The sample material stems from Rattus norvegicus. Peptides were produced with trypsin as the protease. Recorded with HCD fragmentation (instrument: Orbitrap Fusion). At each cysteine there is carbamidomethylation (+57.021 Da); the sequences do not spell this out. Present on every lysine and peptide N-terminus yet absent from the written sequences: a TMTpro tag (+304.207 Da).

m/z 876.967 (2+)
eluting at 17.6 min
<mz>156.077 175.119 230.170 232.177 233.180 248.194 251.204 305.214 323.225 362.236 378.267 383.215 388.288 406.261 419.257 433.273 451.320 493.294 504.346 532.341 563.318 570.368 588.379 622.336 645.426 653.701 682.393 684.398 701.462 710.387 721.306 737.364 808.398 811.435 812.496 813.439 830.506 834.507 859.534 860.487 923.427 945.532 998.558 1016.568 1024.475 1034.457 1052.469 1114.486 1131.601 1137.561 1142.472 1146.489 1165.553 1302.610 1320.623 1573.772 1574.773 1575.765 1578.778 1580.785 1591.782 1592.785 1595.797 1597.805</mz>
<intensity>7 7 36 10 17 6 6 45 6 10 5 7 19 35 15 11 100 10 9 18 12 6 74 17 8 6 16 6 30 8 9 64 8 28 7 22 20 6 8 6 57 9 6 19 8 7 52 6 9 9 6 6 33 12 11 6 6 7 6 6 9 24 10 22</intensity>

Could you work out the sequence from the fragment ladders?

The precursor has m/z 876.967 and charge 2+, which gives a neutral mass of 1751.919 Da.

We read the y series from the C-terminus, starting from water plus a proton (19.018):
y1 451.320: +432.302 = K(+304.21)
y2 588.379: +137.059 = H
y3 701.462: +113.083 = L/I
y4 830.506: +129.044 = E
y5 945.532: +115.026 = D
y6 1016.568: +71.036 = A
y7 1131.601: +115.033 = D
MH+ exceeds the last y ion by 621.33, corresponding to a mass that would fit M + W, after taking off the terminal +304.21

The b series is read from the N-terminus and starts from a proton (1.007):
b1 406.261: +405.254 = T with the terminal +304.21
b2 493.294: +87.033 = S
b3 622.336: +129.042 = E
b4 737.364: +115.028 = D
b5 808.398: +71.034 = A
b6 923.427: +115.029 = D
b7 1052.469: +129.042 = E
b8 1165.553: +113.084 = L/I
b9 1302.610: +137.057 = H
What is left from the last b ion to MH+ less water: 432.31 = K(+304.21)

The match is the peptide TSEDADELHK. Its calculated mass is 1751.919 Da. The mass differences alone cannot distinguish L from I.

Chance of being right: 99%
Matched peaks: 451.320 = y1, 588.379 = y2, 737.364 = b4, 923.427 = b6, 1052.469 = b7, 305.214 = cleaved tag, 406.261 = b1, 1165.553 = b8, 701.462 = y3, 830.506 = y4, 1016.568 = y6, 622.336 = b3, 1302.610 = b9, 493.294 = b2, 1131.601 = y7, 945.532 = y5, 1137.561 = a8, 1024.475 = a7, 808.398 = b5, 812.496 = y4-H2O, 1034.457 = b7-H2O, 570.368 = y2-H2O, 998.558 = y6-H2O, 378.267 = a1